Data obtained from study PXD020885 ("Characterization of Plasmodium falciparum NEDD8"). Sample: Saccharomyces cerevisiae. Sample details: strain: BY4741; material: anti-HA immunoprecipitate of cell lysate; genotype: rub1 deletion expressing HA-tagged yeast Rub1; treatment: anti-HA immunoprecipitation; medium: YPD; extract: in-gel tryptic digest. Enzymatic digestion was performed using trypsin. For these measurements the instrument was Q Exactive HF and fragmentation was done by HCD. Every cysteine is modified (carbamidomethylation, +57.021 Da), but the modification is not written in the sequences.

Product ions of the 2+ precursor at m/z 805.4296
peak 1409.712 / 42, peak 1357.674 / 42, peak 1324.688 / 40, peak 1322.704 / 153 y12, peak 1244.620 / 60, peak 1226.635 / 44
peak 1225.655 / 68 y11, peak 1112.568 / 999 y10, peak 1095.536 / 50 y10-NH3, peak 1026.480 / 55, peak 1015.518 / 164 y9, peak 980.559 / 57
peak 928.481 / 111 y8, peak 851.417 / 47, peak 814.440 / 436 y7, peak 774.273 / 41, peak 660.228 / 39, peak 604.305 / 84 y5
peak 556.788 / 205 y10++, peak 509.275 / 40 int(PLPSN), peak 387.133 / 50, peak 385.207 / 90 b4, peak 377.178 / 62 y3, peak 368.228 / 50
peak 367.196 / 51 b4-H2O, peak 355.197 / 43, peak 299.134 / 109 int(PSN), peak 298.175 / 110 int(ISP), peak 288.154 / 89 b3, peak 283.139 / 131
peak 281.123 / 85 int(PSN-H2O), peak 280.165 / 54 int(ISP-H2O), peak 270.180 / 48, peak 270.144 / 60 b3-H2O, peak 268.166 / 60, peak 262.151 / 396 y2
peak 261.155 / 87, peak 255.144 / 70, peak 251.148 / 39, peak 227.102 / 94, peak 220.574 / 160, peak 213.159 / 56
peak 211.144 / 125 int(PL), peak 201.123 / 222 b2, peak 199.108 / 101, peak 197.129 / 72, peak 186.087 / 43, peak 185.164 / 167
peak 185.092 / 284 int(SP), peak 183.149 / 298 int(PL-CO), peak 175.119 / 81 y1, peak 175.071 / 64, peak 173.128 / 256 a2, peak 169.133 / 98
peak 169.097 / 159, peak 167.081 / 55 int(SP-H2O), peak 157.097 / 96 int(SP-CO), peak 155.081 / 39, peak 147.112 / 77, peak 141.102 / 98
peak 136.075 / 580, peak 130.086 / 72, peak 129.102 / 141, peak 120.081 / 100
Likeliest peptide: SISPLPSNPINLDSR (prob. 0.99)
PTMs: none; Calculated mass: 1608.8471 Da; Share of listed intensity explained: 60%; Protein match: E3 ubiquitin-protein ligase linker protein MMS1 (MMS1, Q06211); Residues: 469-483; Protein's organism: Saccharomyces cerevisiae; Neutral mass: 1608.845 Da